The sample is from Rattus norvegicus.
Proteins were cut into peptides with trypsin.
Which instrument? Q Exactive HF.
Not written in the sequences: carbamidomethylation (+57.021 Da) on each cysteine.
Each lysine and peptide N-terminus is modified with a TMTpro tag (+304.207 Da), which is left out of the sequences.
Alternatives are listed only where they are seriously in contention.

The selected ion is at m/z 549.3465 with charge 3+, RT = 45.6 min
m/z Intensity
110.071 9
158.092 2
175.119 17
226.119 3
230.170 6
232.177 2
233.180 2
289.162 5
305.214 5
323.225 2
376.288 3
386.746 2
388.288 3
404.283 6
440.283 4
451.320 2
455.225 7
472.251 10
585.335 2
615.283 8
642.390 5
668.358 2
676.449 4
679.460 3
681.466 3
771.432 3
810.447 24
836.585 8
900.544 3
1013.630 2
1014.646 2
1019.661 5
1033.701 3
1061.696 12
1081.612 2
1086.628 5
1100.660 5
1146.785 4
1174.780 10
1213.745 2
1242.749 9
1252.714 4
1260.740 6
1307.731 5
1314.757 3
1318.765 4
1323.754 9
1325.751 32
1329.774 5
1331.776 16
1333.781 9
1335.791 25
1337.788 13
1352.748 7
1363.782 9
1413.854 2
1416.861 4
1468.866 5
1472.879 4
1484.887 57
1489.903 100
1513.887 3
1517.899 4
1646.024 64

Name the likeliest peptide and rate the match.
VKPQIPAER
Certainty: 0.99

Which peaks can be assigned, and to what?
175.119 is y1+ +R | 472.251 is y4+ +PAE | 585.335 is y5+ +I | 810.447 is y7+ +PQ | 1242.749 is y8+ +K | 404.283 is b1+ +V | 836.585 is b2+ +K | 1061.696 is b4+ +PQ | 1174.780 is b5+ +I | 158.092 is y1-NH3+ | 455.225 is y4-NH3+ | 376.288 is a1+ | 1033.701 is a4+ | 1146.785 is a5+ | 1646.024 is precursor+ | 305.214 is tag ion

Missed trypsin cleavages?
No, none.

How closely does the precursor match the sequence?
The m/z should be 549.3464 in theory, so the error is +0.3 ppm.

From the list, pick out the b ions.
b1, b2, b4 and b5.